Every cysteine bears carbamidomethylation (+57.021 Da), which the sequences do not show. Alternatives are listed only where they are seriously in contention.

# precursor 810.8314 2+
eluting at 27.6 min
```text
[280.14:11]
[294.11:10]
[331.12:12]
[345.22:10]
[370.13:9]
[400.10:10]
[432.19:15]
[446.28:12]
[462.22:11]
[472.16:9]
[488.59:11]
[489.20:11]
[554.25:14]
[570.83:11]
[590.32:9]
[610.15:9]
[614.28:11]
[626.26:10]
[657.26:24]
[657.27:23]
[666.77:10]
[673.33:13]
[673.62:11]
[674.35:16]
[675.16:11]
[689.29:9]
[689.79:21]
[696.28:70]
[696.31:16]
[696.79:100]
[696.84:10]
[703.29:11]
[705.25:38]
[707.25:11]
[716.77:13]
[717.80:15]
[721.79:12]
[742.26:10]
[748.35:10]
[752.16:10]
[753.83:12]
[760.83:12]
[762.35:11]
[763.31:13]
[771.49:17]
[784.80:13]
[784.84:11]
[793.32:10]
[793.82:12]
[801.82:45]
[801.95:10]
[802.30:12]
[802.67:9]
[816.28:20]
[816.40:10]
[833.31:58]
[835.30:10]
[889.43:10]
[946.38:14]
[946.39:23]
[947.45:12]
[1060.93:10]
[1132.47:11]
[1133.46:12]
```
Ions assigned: [(462.22, "y4"), (705.25, "y5"), (833.31, "y6"), (946.39, "y7"), (1132.47, "y8"), (689.29, "y11^2"), (331.12, "b3"), (489.20, "b5"), (816.28, "y6-NH3"), (370.13, "b4-H2O"), (472.16, "b5-NH3"), (657.27, "b6-H2O"), (801.82, "precursor-H2O^2"), (432.19, "internal SGTW")]
Candidates:
- NESGTWIQY(ph)GEEK (prob. 0.99)
Elemental formula: C67H98N17O28P | Calculated mass: 1619.6505 Da | Intensity explained: 28% | Precursor neutral mass: 1619.648 Da

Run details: The material is from Homo sapiens. Recorded for this sample: strain: HEK293T; material: cell lysate; extract: TiO2 phosphopeptide enrichment. Digest: trypsin.